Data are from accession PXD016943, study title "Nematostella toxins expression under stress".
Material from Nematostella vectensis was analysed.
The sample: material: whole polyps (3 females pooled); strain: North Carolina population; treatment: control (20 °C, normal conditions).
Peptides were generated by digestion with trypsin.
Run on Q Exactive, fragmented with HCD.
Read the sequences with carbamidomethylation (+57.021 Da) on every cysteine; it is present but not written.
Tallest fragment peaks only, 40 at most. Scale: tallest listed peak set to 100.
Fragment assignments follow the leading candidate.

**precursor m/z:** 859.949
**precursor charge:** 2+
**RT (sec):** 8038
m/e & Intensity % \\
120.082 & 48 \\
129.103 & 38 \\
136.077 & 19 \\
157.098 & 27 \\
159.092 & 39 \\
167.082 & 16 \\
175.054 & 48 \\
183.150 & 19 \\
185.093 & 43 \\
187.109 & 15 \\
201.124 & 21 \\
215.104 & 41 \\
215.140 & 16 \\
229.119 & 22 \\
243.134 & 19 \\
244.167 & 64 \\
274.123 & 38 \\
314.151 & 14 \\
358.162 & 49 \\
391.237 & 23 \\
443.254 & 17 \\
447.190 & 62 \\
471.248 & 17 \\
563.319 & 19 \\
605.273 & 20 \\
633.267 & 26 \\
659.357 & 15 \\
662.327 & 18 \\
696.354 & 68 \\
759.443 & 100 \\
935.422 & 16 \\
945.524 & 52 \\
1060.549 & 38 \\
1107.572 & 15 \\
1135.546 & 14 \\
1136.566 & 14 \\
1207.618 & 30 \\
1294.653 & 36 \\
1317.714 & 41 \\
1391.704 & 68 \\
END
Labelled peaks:
y2 244.167
y3 391.237
y5 563.319
y7 759.443
y8 945.524
y9 1060.549
y10 1207.618
y11 1294.653
y12 1391.704
y12^2+ 696.354
b2 215.104
y1-18 129.103
a2 187.109
int. PS-28 157.098
int. PS-18 167.082
int. PS 185.093
int. DI-28 201.124
int. DI 229.119
int. PSFD 447.190
int. PSFDW 633.267
F immonium 120.082
W immonium 159.092
Rank 1: VDIPSFDWPVATFPK
Confidence: very strong
Modified residues: none | Molecular formula: C84H119N17O22 | Calculated mass: 1717.8716 Da | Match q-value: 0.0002 | Species: Nematostella vectensis | Measured neutral mass: 1717.883 Da | Order not fixed by the main ion series: V1-D2, P9-V10, A11-T12, P14-K15